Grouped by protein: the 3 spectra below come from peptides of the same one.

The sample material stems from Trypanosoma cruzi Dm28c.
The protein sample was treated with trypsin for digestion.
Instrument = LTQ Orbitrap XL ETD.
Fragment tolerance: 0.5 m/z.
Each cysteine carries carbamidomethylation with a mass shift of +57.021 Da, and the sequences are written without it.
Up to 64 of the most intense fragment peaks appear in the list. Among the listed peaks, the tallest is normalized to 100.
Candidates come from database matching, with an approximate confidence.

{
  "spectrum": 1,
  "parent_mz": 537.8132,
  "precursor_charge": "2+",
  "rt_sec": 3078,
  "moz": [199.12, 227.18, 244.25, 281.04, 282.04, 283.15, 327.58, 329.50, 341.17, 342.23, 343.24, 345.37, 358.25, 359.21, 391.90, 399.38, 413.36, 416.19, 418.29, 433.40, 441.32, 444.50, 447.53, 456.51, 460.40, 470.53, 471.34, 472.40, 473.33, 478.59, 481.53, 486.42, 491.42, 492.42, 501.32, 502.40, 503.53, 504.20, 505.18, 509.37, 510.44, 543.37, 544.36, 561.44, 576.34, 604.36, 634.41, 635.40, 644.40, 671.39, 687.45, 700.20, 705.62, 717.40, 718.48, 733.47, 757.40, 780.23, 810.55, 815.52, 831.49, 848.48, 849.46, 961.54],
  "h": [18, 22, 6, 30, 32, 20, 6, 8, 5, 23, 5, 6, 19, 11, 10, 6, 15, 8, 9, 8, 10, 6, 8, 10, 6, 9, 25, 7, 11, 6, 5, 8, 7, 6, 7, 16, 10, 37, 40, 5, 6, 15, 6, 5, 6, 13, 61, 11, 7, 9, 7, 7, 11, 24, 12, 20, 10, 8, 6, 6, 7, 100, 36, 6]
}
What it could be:
#1 LLDVYLNPK | 99%
Matched peaks: 199.12 -> a2, 227.18 -> b2, 244.25 -> y2, 341.17 -> y3-NH3, 342.23 -> b3, 358.25 -> y3, 441.32 -> b4, 471.34 -> y4, 472.40 -> y4 13C, 576.34 -> a5, 604.36 -> b5, 634.41 -> y5, 635.40 -> y5 13C, 717.40 -> b6, 718.48 -> b6 13C, 733.47 -> y6, 848.48 -> y7, 849.46 -> y7 13C, 961.54 -> y8

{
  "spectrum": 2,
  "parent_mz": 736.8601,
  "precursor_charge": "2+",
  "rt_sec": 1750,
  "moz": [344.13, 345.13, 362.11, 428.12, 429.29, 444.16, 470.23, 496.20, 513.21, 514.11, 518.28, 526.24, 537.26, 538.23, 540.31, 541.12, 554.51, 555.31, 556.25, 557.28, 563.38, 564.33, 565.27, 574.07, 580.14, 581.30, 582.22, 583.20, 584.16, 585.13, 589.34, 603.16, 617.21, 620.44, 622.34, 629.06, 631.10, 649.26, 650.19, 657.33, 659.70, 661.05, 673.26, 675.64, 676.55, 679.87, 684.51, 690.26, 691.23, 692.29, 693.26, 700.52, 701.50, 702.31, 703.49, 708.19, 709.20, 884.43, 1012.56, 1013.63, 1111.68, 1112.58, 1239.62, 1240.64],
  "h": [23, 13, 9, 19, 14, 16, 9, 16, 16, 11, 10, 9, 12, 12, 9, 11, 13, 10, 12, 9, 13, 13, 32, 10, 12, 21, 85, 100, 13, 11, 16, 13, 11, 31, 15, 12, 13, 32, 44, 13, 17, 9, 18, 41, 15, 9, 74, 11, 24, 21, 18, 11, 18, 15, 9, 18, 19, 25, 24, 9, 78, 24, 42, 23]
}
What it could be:
#1 IENYHVQQVQQS | 99%
Matched peaks: 362.11 -> y3, 444.16 -> y4-NH3, 589.34 -> y5, 620.44 -> b10^2, 657.33 -> b5, 684.51 -> b11^2, 884.43 -> b7, 1012.56 -> b8, 1013.63 -> b8 13C, 1111.68 -> b9, 1112.58 -> b9 13C, 1239.62 -> b10, 1240.64 -> b10 13C

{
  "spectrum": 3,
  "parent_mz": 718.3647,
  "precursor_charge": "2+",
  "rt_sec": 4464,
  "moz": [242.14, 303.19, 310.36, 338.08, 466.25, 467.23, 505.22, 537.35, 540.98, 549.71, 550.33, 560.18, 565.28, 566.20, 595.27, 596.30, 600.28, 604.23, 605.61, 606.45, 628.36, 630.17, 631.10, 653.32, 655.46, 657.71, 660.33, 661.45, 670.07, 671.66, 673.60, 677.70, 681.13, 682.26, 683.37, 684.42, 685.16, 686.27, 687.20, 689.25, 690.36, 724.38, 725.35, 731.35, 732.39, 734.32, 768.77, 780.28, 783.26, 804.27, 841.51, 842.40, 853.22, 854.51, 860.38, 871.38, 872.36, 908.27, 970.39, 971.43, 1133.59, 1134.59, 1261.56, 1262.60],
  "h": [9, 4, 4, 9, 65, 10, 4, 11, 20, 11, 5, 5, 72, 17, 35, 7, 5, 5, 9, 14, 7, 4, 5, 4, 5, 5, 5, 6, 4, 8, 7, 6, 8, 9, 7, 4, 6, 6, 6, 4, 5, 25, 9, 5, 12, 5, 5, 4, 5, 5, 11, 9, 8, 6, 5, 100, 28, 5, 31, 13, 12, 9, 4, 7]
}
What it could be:
#1 [Gln->pyro-Glu]-QIIQVFEEYQR | 99%
Matched peaks: 303.19 -> y2, 338.08 -> b3, 466.25 -> y3 or b4, 537.35 -> a5, 540.98 -> y8-H2O^2, 549.71 -> y8^2, 565.28 -> b5, 566.20 -> b5 13C, 595.27 -> y4, 596.30 -> y4 13C, 606.45 -> y9^2, 724.38 -> y5, 725.35 -> y5 13C, 841.51 -> b7, 871.38 -> y6, 872.36 -> y6 13C, 970.39 -> y7, 971.43 -> y7 13C, 1133.59 -> b9, 1134.59 -> b9 13C, 1261.56 -> b10

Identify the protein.
Sperm-associated antigen 6 (TCDM_09750, V5D560).

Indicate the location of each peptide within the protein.
QIIQVFEEYQR (5-15), LLDVYLNPK (383-391), IENYHVQQVQQS (502-513).

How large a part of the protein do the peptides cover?
32/513 residues (6%).